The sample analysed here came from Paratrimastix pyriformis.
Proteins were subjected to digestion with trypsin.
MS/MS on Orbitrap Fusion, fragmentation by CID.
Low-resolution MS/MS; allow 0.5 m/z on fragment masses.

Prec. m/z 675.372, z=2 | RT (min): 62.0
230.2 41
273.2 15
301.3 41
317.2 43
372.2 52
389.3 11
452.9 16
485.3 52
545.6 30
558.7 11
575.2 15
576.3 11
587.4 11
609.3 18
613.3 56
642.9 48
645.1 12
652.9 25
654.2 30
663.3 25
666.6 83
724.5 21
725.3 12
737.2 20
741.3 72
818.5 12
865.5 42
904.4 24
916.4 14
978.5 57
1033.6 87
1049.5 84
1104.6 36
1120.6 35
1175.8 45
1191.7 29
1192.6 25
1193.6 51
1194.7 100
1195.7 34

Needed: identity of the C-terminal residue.
Arginine [R].

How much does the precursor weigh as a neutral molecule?
The neutral mass is 1348.729 Da, from (m/z − 1.00728) × 2.

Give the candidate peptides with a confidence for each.
(+229.16)-AALQQYEAAR [very strong, 99%]

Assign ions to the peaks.
b7 1033.6 | y9 1049.5 | parent-H2O++ 666.6 | b5 741.3 | y8 978.5 | b4 613.3 | b3 485.3 | b2 372.2 | y3 317.2 | y7 865.5 | b1 301.3 | b8 1104.6 | b6 904.4 | b5-NH3 724.5 | y6 737.2 | y5 609.3 | a1 273.2

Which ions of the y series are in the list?
y3, y5, y6, y7, y8 and y9.